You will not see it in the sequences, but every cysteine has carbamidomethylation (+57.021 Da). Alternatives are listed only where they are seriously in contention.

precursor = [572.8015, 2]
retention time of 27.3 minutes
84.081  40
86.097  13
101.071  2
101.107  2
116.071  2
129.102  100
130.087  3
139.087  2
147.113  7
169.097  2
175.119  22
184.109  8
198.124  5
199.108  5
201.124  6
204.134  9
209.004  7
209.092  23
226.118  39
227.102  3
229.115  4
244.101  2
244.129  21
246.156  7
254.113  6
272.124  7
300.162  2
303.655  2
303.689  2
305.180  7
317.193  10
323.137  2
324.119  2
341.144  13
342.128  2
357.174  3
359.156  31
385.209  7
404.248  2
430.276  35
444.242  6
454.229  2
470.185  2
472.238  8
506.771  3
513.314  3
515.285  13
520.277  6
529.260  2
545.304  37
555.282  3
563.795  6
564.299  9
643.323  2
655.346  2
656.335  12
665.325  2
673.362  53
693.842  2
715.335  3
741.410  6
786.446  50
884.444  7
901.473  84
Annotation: 175.119 = y1 +R, 246.156 = y2 +A, 317.193 = y3 +A, 430.276 = y4 +L, 545.304 = y5 +D, 673.362 = y6 +Q, 786.446 = y7 +L, 901.473 = y8 +D, 515.285 = y9++ +K, 244.129 = b2 +DK, 359.156 = b3 +D, 472.238 = b4 +L, 655.346 = y6-H2O, 656.335 = y6-NH3, 385.209 = y7-NH3++, 884.444 = y8-NH3, 506.771 = y9-NH3++, 226.118 = b2-H2O, 227.102 = b2-NH3, 341.144 = b3-H2O, 342.128 = b3-NH3, 454.229 = b4-H2O, 444.242 = a4, 563.795 = prec-H2O++, 357.174 = internal DLQ, 84.081 = Imm-K-NH3, 86.097 = Imm-L/I, 101.071 = Imm-Q, 101.107 = Imm-K
Top candidate: DKDLQDLAAR
Confidence: very strong
Mods: none | Precursor mass error: +0.0 ppm | Intensity explained: 67% | Cleavages seen: 9 of 9 | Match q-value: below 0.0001 | Measured neutral mass: 1143.588 Da
Probable co-eluting peptide: KGDEVIVVTGK/2 at m/z 572.83, with 147.113 = y1, 204.134 = y2, 305.180 = y3, 404.248 = y4, 529.260 = b5, 741.410 = b7

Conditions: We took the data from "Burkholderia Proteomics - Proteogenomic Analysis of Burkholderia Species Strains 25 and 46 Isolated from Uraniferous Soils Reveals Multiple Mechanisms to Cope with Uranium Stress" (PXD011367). Sample origin: Burkholderia sp. H5.7(2011). Experimental condition: strain: SRS-46; genome: SAMN08567954; material: cells; treatment: untreated (no uranium); dose: 0 µM uranium; time: 1 day; medium: 4 M medium with 0.04% yeast extract. Protease: trypsin. The peptides were measured on Q Exactive.